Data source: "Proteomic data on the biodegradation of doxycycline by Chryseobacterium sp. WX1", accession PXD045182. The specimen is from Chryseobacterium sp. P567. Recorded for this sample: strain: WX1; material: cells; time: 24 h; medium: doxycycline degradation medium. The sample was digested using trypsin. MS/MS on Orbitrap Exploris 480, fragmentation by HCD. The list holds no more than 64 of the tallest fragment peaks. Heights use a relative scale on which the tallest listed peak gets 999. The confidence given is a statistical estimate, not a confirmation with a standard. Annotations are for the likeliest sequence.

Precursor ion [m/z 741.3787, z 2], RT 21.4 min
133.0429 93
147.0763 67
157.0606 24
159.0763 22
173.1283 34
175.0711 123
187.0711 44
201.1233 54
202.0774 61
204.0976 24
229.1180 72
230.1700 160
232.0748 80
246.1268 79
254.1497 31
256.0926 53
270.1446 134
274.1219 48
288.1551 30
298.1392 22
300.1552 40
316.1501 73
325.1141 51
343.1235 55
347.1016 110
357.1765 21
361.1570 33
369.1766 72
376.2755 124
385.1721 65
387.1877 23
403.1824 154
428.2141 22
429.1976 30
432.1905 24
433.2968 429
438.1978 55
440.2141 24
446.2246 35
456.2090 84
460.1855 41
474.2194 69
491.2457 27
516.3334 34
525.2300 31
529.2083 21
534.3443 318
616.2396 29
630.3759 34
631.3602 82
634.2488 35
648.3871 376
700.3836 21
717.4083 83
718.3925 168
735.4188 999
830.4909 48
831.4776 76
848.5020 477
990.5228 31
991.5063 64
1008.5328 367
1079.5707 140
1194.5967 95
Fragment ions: imm. C(cam) (133.0429), a2 (147.0763), b2-H2O (157.0606), internal TG (159.0763), internal SL-CO (173.1283), b2 (175.0711), internal DA (187.0711), internal SL (201.1233), internal LD (229.1180), whole tag (230.1700), internal AC[Carbamidomethyl] (232.0748), internal C[Carbamidomethyl]L-CO (246.1268), b3-H2O (270.1446), internal C[Carbamidomethyl]L (274.1219), b3 (288.1551), internal SLD-H2O (298.1392), internal LDA (300.1552), internal SLD (316.1501), internal DAC[Carbamidomethyl] (347.1016), y1 (376.2755), b4-H2O (385.1721), internal SLDA (387.1877), b4 (403.1824), internal AC[Carbamidomethyl]LS (432.1905), y2 (433.2968), a5 (446.2246), b5-H2O (456.2090), internal LDAC[Carbamidomethyl] (460.1855), b5 (474.2194), y3-H2O (516.3334), y3 (534.3443), b6-H2O (616.2396), y4-H2O (630.3759), y4-NH3 (631.3602), b6 (634.2488), y4 (648.3871), y5-H2O (717.4083), y5-NH3 (718.3925), y5 (735.4188), y6-H2O (830.4909), y6-NH3 (831.4776), y6 (848.5020), y7-H2O (990.5228), y7-NH3 (991.5063), y7 (1008.5328), y8 (1079.5707), y9 (1194.5967)
Leading candidate: SSLDAC[Carbamidomethyl]LSNTGK[TMT6plex] (almost certain, 99%)
Mods: carbamidomethylation on C6 and a TMT 6/10/11-plex tag on K12 | Molecular formula: C57[13C]4H105N16[15N]O23S | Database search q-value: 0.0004 | Precursor neutral mass: 1480.743 Da | Order taken from the database: none